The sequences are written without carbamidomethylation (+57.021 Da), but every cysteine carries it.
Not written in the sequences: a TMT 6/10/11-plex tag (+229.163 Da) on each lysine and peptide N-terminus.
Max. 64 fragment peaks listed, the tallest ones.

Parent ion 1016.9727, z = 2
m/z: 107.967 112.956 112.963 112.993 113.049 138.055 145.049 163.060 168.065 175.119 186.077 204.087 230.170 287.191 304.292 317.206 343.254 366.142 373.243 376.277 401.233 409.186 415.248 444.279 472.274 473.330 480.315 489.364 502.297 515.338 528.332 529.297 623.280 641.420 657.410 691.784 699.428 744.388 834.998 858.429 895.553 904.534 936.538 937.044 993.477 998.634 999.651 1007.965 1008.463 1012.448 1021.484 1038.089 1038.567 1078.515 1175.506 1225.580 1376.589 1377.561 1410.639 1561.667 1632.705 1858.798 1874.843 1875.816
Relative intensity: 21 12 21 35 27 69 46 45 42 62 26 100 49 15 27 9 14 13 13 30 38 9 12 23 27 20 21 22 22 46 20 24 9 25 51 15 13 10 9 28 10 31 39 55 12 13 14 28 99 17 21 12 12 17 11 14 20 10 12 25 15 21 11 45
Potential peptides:
1. GNAGQSNYGFANSTMER (0.99)
PTMs: only the fixed ones; Monoisotopic mass: 2031.9271 Da; Precursor error: +1.8 ppm; Matched intensity: 35%; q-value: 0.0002; Neutral mass: 2031.931 Da; Order not shown by the fragments: A11-N12, S13-E16
Interpreted peaks: precursor-NH3²⁺ = 1008.463, y1 = 175.119, cleaved tag = 230.170, b2 = 401.233, precursor-H2O²⁺ = 1007.965, b7 = 858.429, b3 = 472.274, y14 = 1561.667, b4 = 529.297, a3 = 444.279, b16 = 1858.798, b8 = 1021.484, y12 = 1376.589, y9 = 1012.448, b9 = 1078.515, y15 = 1632.705, b1 = 287.191, b10 = 1225.580, a2 = 373.243, b12 = 1410.639, y10 = 1175.506, b6 = 744.388, y5 = 623.280

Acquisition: The biological material was derived from Rattus norvegicus. Sample conditions: material: adenohypophysis; multiplexed conditions: negative control and GnRH (gonadorelin) treated. The digest was prepared with trypsin. Fragmentation: HCD; instrument: Q Exactive HF.